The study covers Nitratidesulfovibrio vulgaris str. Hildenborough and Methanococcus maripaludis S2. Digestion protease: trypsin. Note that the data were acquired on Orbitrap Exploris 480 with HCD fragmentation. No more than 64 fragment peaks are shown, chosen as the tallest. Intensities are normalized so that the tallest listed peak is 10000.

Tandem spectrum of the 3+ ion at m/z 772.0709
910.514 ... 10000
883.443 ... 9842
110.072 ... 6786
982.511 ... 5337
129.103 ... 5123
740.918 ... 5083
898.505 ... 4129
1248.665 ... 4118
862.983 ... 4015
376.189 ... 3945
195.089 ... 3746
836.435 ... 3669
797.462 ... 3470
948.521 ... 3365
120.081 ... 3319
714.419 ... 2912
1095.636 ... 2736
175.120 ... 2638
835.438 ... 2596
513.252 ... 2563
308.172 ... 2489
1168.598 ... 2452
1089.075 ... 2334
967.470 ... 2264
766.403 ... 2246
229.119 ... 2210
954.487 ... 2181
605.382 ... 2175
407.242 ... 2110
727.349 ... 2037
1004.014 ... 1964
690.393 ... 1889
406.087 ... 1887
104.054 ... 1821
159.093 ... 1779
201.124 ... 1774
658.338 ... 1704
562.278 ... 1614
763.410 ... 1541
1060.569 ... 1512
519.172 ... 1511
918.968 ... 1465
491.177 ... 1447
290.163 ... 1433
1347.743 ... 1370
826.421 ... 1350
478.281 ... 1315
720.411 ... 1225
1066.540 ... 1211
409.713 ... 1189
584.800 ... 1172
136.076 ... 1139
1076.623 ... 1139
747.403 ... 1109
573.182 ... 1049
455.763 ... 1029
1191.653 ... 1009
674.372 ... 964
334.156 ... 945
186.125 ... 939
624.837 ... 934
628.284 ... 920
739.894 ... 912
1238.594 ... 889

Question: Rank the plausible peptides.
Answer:
1. HGLVAGETAMVGDKLDDVLFAR: very high

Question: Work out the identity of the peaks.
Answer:
* 175.120 = y1
* 605.382 = y5
* 720.411 = y6
* 835.438 = y7
* 948.521 = y8
* 1076.623 = y9
* 1191.653 = y10
* 1248.665 = y11
* 624.837 = y11 2+
* 1347.743 = y12
* 674.372 = y12 2+
* 739.894 = y13 2+
* 918.968 = y17 2+
* 954.487 = y18 2+
* 1004.014 = y19 2+
* 1060.569 = y20 2+
* 1089.075 = y21 2+
* 195.089 = b2
* 308.172 = b3
* 407.242 = b4
* 478.281 = b5
* 836.435 = b9
* 967.470 = b10
* 1066.540 = b11
* 562.278 = b12 2+
* 1238.594 = b13
* 290.163 = b3-H2O
* 409.713 = b9-H2O 2+
* 766.403 = p-NH3 3+
* 104.054 = immonium M
* 110.072 = immonium H
* 120.081 = immonium F
Another precursor seems to contribute: DIFWVGVVDHNSR/2 at m/z 772.39, with b2 229.119, b3 376.189, y5 628.284, y6 727.349, y7 826.421, y8 883.443, y9 982.511, y10 1168.598